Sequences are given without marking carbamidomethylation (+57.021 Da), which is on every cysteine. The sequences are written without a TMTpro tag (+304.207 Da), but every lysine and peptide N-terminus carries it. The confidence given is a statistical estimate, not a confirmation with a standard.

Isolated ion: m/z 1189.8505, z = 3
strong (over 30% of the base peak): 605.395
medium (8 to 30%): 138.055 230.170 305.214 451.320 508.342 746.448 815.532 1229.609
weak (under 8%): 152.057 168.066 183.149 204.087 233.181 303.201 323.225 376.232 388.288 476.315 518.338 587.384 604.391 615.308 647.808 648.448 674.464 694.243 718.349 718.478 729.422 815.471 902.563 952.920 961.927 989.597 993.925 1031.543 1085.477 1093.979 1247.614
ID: GRLDS[Phospho]SEM[Oxidation]DHS[Phospho]ENEDYTMSSPLPGK with an M+1 precursor
How sure: 20%
Next best: GRLDS[Phospho]SEM[Oxidation]DHSENEDY[Phospho]TMSSPLPGK with an M+1 precursor, probability 10%; GRLDS[Phospho]SEM[Oxidation]DHSENEDYT[Phospho]MSSPLPGK with an M+1 precursor, probability 10%; GRLDSS[Phospho]EM[Oxidation]DHS[Phospho]ENEDYTMSSPLPGK with an M+1 precursor, probability 10%
These differ only in where the modification sits.
Neutral mass: 3566.530 Da (M+1 peak)
Annotated peaks, assuming the first: y3++ at 303.201; cleaved tag at 305.214; y1+ at 451.320; y2+ at 508.342; b2+ at 518.338; y3-H2O+ at 587.384; y3+ at 605.395; y4+ at 718.478; b4-NH3+ at 729.422; b4+ at 746.448; b5-H3PO4+ at 815.471; y5+ at 815.532; y6+ at 902.563; y7+ at 989.597; b7-H3PO4+ at 1031.543

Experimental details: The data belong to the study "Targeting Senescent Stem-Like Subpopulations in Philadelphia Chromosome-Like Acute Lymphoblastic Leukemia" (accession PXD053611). Source species: Mus musculus. Sample conditions: run type: fraction series; material: leukemia cells from xenograft; health: CRLF2-rearranged Ph-like B-cell acute lymphoblastic leukemia; treatment: ruxolitinib in vivo; extract: TiO2 phosphopeptide enrichment; mixed channels: ruxolitinib 0, 3, 7, 28, 56 days in two xenograft models; fraction: 14. The proteins underwent trypsin digestion. Instrument and fragmentation method: Q Exactive HF, HCD.